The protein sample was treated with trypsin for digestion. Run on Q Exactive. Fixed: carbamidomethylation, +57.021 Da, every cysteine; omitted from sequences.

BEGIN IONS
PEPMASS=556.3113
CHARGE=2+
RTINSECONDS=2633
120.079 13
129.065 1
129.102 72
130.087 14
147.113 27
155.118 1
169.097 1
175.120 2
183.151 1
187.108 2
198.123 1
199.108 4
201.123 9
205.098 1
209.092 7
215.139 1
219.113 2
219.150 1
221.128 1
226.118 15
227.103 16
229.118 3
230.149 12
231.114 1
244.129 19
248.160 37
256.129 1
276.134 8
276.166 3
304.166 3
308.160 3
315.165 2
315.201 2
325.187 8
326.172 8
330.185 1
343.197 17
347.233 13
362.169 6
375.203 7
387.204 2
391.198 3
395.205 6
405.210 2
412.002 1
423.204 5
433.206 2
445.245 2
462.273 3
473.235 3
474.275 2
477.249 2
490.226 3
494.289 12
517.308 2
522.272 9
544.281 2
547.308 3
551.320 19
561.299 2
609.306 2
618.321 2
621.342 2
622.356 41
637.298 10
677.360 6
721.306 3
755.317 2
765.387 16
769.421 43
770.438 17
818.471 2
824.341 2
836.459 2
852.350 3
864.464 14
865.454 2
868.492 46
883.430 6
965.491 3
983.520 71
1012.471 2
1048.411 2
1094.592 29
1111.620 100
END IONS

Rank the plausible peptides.
ALTGFQFSIK - 0.90

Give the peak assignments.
[(129.10, "y1-H2O"), (769.42, "y6"), (622.36, "y5"), (147.11, "y1"), (343.20, "b4"), (765.39, "b7"), (130.09, "y1-NH3"), (120.08, "imm(F)"), (347.23, "y3"), (494.29, "y4"), (325.19, "b4-H2O"), (423.20, "internal-FQF"), (547.31, "parent-H2O 2+"), (965.49, "b9"), (405.21, "y7-NH3 2+"), (618.32, "b6"), (315.20, "a4")]